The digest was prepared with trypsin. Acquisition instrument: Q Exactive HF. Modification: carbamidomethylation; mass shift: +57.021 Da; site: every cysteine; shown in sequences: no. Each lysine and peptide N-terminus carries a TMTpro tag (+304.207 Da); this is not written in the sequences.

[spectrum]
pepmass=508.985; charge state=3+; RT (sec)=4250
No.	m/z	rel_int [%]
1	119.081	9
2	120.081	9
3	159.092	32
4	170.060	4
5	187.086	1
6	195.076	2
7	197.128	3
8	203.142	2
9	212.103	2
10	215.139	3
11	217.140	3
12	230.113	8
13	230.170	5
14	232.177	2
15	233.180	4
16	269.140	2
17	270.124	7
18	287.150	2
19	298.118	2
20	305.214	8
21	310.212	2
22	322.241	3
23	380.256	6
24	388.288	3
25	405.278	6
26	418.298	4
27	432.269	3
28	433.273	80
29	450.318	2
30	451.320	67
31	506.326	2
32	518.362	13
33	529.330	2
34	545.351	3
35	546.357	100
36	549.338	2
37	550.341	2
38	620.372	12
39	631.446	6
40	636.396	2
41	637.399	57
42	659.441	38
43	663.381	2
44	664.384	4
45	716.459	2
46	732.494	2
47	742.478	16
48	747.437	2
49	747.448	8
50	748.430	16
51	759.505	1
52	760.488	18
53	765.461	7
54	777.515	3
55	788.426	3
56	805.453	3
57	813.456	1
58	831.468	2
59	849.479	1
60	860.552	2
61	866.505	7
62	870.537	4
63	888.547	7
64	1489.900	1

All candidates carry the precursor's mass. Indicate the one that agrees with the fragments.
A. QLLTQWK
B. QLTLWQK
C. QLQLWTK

A - QLLTQWK. Matched b and y ions by option: 9 for A, 5 for B and 3 for C.

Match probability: 0.99
Peak labels:
mz,ion
159.092,immonium W
197.128,int. LT-H2O
212.103,int. TQ-H2O
215.139,int. LT
230.113,int. TQ
305.214,tag ion
405.278,a1+
433.273,b1+
451.320,y1+
518.362,a2+
529.330,b2-NH3+
546.357,b2+
620.372,y2-NH3+
631.446,a3+
637.399,y2+
659.441,b3+
732.494,a4+
742.478,b4-H2O+
747.448,y3-H2O+
748.430,y3-NH3+
760.488,b4+
765.461,y3+
849.479,y4-NH3+
860.552,a5+
866.505,y4+
870.537,b5-H2O+
888.547,b5+